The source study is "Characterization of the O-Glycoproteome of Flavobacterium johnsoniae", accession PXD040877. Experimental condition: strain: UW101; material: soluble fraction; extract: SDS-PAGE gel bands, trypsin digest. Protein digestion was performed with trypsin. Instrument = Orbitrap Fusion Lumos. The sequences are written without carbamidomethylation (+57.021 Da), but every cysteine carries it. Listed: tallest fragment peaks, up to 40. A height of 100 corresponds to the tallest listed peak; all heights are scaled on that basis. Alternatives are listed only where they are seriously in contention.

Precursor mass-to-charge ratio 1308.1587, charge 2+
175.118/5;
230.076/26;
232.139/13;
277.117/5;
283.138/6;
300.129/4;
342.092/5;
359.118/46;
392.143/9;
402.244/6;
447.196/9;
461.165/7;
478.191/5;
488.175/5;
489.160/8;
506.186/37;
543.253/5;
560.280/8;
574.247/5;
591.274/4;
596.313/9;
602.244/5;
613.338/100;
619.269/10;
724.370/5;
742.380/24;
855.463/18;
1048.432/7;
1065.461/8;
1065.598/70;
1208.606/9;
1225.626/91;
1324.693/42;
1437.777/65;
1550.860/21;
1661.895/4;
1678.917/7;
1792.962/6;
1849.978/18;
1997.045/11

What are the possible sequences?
{"NDEFIFGNQILVCPILEPNAVGR": "firm, 99%"}

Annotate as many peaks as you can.
613.338 is y(6)+ | 1225.626 is y(11)+ | 1065.598 is y(10)+ | 1437.777 is y(13)+ | 359.118 is b(3)+ | 1324.693 is y(12)+ | 506.186 is b(4)+ | 230.076 is b(2)+ | 742.380 is y(7)+ | 1550.860 is y(14)+ | 1849.978 is y(17)+ | 855.463 is y(8)+ | 232.139 is y(2)+ | 1997.045 is y(18)+ | 619.269 is b(5)+ | 392.143 is int. DEF | 447.196 is int. FGNQ | 1208.606 is y(11)-NH3+ | 596.313 is y(6)-NH3+ | 489.160 is b(4)-NH3+ | 1065.461 is b(9)+ | 1678.917 is y(15)+ | 1048.432 is b(9)-NH3+ | 402.244 is y(4)+ | 283.138 is int. PNA | 1792.962 is y(16)+ | 488.175 is b(4)-H2O+ | 478.191 is a(4)+ | 277.117 is int. EF | 342.092 is b(3)-NH3+ | 602.244 is b(5)-NH3+ | 724.370 is y(7)-H2O+ | 175.118 is y(1)+ | 591.274 is a(5)+ | 1661.895 is y(15)-NH3+ | 300.129 is int. GNQ

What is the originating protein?
Candidate alpha-glycosidase Glycoside hydrolase family 31 (Fjoh_2746, A5FGA0), residues 608 to 630.